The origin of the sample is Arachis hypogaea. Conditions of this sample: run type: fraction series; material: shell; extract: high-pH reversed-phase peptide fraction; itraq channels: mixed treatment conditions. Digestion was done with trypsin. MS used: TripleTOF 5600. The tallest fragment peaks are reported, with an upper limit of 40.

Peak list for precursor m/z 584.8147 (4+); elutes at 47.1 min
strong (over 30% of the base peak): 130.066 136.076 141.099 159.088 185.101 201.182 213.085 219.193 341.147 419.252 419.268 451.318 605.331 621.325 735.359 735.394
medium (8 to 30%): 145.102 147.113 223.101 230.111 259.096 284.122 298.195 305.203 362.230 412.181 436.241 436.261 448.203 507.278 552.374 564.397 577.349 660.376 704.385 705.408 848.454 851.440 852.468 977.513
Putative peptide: [+304.2054]-MANNLEVDALFVYTK[+304.2054] (prob. 90%)
Modified residues: an iTRAQ 8-plex tag on the N-terminus and an iTRAQ 8-plex tag on K15 | Chemical formula: C92[13C]14H170N24[15N]2O30S | Backbone bonds with an ion: 7 of 14 | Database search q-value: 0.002 | Residues the ladder does not order: A2-N3, V7-Y13
Ion assignments:
136.076 imm(Y)
436.261 b1
451.318 y1
552.374 y2
621.325 b3
735.394 b4
848.454 b5
977.513 b6